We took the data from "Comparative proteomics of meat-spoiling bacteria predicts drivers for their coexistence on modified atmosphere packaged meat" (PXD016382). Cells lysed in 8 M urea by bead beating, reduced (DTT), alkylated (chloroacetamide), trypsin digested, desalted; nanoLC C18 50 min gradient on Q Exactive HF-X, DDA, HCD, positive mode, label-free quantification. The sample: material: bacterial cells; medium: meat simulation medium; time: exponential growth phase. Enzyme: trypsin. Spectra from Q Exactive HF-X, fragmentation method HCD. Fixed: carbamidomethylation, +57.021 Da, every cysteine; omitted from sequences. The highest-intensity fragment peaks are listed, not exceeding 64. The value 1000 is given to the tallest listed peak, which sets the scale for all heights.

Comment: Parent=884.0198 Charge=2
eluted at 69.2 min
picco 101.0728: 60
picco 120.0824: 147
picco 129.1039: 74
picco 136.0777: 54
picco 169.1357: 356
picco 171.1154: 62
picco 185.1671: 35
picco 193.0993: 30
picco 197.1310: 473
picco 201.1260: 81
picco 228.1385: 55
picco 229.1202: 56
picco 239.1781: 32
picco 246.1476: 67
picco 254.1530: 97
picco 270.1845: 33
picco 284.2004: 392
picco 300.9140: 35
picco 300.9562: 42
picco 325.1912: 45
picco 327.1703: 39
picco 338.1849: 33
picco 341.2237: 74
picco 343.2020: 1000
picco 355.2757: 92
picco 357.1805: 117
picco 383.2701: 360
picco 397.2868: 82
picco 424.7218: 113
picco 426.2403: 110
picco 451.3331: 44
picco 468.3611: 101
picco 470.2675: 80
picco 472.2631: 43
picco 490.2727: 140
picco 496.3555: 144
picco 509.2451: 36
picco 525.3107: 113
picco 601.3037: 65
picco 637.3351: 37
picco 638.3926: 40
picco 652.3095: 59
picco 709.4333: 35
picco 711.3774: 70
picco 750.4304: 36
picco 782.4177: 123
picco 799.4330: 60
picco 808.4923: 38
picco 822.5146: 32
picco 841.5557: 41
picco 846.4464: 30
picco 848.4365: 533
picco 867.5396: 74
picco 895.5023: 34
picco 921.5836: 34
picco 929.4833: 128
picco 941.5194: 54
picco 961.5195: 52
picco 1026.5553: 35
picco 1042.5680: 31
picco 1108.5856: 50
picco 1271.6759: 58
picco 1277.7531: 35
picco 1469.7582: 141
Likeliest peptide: GILVLPASAVVGEAFPVGA
Confidence: 99%
Competing matches: none in contention
Protein: DUF4479 and tRNA-binding domain-containing protein (RAK27_15670, A0AAW9JXQ9)
Position in protein: 186-204
Taxon: Carnobacterium maltaromaticum
Precursor neutral mass: 1766.025 Da
Fragment matches: 343.2020 is y4+, 284.2004 is b3+, 383.2701 is b4+, 120.0824 is immonium F, 496.3555 is b5+, 490.2727 is y5+, 357.1805 is internal-VGEA, 525.3107 is internal-PASAVV, 426.2403 is internal-PASAV, 468.3611 is a5+, 254.1530 is internal-PVG, 355.2757 is a4+, 246.1476 is y3+, 171.1154 is b2+, 1271.6759 is y14+, 228.1385 is y3-H2O+, 325.1912 is y4-H2O+, 327.1703 is internal-PASA, 1277.7531 is b14+, 921.5836 is b10+, 270.1845 is internal-AVV, 822.5146 is b9+, 846.4464 is y9+